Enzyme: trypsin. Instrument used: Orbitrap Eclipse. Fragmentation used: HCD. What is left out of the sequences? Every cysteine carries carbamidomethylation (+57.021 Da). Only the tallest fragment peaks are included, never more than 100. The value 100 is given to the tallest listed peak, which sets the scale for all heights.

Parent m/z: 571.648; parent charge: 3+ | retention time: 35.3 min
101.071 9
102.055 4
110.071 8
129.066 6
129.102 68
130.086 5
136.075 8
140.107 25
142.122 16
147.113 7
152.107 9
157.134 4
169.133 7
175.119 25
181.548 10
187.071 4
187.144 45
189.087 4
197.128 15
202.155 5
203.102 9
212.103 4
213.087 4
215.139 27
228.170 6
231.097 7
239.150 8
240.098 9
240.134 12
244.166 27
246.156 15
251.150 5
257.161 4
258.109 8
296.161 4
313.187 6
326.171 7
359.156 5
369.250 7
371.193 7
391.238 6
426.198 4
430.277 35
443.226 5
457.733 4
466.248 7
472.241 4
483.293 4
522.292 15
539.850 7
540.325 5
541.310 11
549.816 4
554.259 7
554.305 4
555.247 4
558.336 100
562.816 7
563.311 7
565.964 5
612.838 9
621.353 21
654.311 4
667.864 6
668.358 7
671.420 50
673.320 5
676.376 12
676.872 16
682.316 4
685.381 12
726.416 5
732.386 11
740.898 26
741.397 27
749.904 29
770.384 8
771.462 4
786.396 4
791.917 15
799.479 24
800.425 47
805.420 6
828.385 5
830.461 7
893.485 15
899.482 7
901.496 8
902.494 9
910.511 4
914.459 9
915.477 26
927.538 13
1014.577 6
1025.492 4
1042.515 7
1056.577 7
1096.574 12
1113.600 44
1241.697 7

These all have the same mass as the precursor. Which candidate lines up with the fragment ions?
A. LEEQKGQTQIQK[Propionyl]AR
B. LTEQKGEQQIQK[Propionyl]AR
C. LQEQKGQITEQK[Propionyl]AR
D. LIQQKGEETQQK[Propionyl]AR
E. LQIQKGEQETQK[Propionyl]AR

Answer: B

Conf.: very likely
Peak identities:
mz,ion
101.071,imm(Q)
102.055,imm(E)
175.119,y1
187.071,internal-GE
187.144,a2
197.128,b2-H2O
203.102,internal-TE-CO
213.087,internal-TE-H2O
215.139,b2
231.097,internal-TE
240.098,internal-EQ-H2O
246.156,y2
257.161,internal-QK
258.109,internal-EQ
313.187,internal-QK[Propionyl]
326.171,b3-H2O
359.156,internal-TEQ
430.277,y3
443.226,internal-EQKG
457.733,b8^2
472.241,b4
540.325,y4-H2O
541.310,y4-NH3
558.336,y4
612.838,y10-NH3^2
621.353,y10^2
671.420,y5
676.376,y11-H2O^2
676.872,y11-NH3^2
685.381,y11^2
740.898,y12-H2O^2
741.397,y12-H2O^2 13C
749.904,y12^2
786.396,b7
791.917,y13-NH3^2
799.479,y6
800.425,y13^2
910.511,y7-NH3
914.459,b8
927.538,y7
1025.492,b9-NH3
1042.515,b9
1056.577,y8
1096.574,y9-NH3
1113.600,y9
1241.697,y10